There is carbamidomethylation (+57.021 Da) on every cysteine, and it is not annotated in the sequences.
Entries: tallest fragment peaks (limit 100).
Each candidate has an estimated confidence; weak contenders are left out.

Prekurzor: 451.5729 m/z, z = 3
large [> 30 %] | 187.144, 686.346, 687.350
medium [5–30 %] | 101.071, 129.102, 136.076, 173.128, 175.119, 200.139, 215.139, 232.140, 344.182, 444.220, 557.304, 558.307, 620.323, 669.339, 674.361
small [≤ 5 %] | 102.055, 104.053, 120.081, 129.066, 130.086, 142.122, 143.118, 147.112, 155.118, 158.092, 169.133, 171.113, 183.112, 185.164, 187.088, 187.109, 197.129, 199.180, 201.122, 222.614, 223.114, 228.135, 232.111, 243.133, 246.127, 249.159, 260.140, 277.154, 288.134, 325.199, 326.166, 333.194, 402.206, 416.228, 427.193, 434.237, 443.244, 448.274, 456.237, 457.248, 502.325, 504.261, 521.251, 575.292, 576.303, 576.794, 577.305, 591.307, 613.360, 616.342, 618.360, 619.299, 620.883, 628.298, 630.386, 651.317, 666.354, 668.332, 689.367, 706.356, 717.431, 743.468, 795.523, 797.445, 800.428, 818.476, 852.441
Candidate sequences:
  TVGDKWSYLQR | outside chance
  RPAMYIGDISTK picked at isotope +1 | outside chance
Observed mass: 1351.697 Da
Peak assignments for the first candidate: 101.071 Q immonium, 136.076 Y immonium, 158.092 y1-NH3, 173.128 a2, 175.119 y1, 183.112 b2-H2O, 201.122 b2, 344.182 b6²⁺, 576.794 y9²⁺, 666.354 y5, 669.339 b6-H2O, 687.350 b6, 852.441 y6

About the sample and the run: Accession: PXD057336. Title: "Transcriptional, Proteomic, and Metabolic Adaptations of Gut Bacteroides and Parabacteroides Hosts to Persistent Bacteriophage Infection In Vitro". Proteins were subjected to digestion with trypsin. Recorded with HCD fragmentation (instrument: Orbitrap Exploris 480).